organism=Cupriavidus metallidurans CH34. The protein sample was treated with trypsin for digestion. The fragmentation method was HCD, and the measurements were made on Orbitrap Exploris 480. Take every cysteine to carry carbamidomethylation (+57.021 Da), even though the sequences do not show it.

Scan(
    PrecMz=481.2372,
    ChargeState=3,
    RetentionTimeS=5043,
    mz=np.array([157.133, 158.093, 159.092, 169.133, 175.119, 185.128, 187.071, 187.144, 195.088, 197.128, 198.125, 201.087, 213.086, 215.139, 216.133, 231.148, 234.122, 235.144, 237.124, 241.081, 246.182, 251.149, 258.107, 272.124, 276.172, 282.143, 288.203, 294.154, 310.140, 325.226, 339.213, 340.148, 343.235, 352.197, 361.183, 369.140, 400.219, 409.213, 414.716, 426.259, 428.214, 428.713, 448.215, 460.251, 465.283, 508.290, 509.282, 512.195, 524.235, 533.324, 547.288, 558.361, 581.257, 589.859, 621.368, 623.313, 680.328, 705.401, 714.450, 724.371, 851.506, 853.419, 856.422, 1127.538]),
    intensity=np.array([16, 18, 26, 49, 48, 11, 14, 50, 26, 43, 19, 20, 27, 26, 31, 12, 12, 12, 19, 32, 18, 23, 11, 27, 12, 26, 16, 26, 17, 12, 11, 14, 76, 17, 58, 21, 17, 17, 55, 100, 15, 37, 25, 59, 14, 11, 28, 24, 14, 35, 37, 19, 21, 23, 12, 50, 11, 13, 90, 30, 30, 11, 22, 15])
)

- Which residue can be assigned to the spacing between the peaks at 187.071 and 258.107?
  Spacing 71.036 -> alanine (A), residue mass 71.037.

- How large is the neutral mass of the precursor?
  Multiplying (m/z − 1.00728) by 3 gives a neutral mass of 1440.690 Da.

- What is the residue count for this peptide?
  Peptide length = 13 residues.

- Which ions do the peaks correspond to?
  460.251 → y_4
361.183 → y_3
623.313 → y_5
175.119 → y_1
369.140 → b_4-18
158.093 → y_1-17
187.071 → b_2
258.107 → b_3
853.419 → y_7-18

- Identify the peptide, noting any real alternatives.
  EGAELAFTYVGER, probability 99%

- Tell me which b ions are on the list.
  b2 and b3.

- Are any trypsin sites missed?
  Zero missed sites.